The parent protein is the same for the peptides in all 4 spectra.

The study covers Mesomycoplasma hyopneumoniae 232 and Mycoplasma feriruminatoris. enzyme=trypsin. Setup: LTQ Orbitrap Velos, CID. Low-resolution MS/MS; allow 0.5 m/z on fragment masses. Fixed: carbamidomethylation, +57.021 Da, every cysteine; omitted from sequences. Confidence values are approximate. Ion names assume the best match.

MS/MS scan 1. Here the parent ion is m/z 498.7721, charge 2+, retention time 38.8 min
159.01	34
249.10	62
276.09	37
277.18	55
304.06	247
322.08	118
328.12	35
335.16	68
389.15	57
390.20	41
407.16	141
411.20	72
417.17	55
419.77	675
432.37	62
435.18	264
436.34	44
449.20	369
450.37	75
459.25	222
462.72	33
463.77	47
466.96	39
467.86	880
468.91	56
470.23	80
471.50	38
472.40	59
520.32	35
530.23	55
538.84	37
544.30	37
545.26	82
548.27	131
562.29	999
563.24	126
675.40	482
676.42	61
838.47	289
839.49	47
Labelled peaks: y3 +STK at 335.16, y4 +N at 449.20, y5 +I at 562.29, y6 +I at 675.40, y7 +Y at 838.47, y7 2+ at 419.77, y8 2+ +T at 470.23, b2 +GT at 159.01, b3 +Y at 322.08, b4 +I at 435.18, b5 +I at 548.27, y5-H2O at 544.30, y5-NH3 at 545.26, b3-H2O at 304.06, b4-H2O at 417.17, b5-H2O at 530.23, a4 at 407.16, a5 at 520.32, b4 M+1 at 436.34, y4 M+1 at 450.37, y5 M+1 at 563.24, y6 M+1 at 676.42, y7 M+1 at 839.49
Ranked matches:
#1 GTYIINSTK [99%]

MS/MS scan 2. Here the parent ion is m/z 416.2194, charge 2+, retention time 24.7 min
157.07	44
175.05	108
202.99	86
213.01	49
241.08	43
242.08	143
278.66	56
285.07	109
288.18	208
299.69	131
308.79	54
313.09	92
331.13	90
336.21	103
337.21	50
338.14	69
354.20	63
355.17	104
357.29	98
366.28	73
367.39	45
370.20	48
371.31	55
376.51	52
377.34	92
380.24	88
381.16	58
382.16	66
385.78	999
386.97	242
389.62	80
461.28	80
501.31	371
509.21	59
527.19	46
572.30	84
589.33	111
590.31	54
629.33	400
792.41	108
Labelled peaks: y2 +IR at 288.18, y4 +NV at 501.31, y5 +A at 572.30, y6 +G at 629.33, b2 +SD at 202.99, b4 +GA at 331.13, y1-H2O at 157.07, y3-NH3 at 370.20, b3-H2O at 242.08, b4-H2O at 313.09, b6-NH3 at 527.19, y1 or a2 at 175.05
Ranked matches:
#1 SDGANVIR [99%]

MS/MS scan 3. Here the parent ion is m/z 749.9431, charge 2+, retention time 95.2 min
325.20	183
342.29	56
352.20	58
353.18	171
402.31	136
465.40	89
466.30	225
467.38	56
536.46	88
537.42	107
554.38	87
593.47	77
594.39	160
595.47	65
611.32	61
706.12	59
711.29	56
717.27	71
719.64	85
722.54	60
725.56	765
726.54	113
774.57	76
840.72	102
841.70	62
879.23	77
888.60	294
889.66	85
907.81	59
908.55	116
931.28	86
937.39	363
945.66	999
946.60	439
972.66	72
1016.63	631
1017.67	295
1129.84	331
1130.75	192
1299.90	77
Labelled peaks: y3 +NLR at 402.31, y6 +PLI at 725.56, y7 +Y at 888.60, y8 +G at 945.66, y9 +A at 1016.63, y10 +L at 1129.84, y12 +GI at 1299.90, b6 at 554.38, b7 +G at 611.32, b8 +Y at 774.57, b4-H2O at 352.20, b4-NH3 at 353.18, b5-H2O at 465.40, b5-NH3 at 466.30, b6-H2O at 536.46, b6-NH3 at 537.42, b7-H2O at 593.47, b7-NH3 at 594.39, a4 at 342.29, b5-NH3 M+1 at 467.38, b7-NH3 M+1 at 595.47, y6 M+1 at 726.54, y7 M+1 at 889.66, y8 M+1 at 946.60, y9 M+1 at 1017.67, y10 M+1 at 1130.75
Ranked matches:
#1 QAGILAGYPLINLR [99%]

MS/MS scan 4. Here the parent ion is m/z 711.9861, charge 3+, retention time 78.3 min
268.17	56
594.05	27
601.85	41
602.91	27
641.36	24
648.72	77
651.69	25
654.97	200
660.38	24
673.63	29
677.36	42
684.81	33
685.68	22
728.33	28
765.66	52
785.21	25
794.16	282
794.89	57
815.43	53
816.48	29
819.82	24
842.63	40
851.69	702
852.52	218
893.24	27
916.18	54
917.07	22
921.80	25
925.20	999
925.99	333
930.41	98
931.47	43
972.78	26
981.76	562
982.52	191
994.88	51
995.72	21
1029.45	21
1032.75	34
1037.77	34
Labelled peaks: y5 at 641.36, y6 +S at 728.33, y7 +S at 815.43, y8 +D at 930.41, y9 +V at 1029.45, y14 2+ at 794.16, y15 2+ +D at 851.69, y16 2+ +F at 925.20, y17 2+ +L at 981.76, y17 3+ at 654.97, b12 2+ at 660.38, b3-H2O at 268.17, y7 M+1 at 816.48, y8 M+1 at 931.47
Ranked matches:
#1 ATLFDGSFHEVDSSEM[Oxidation]AFK [99%]

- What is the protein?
  Elongation factor G (fusA, Q601W8, Mesomycoplasma hyopneumoniae).

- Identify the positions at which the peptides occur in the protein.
  GTYIINSTK (335-343), QAGILAGYPLINLR (547-560), ATLFDGSFHEVDSSEMAFK (561-579), SDGANVIR (634-641).

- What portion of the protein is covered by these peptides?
  50 of 694 amino acid residues (7%).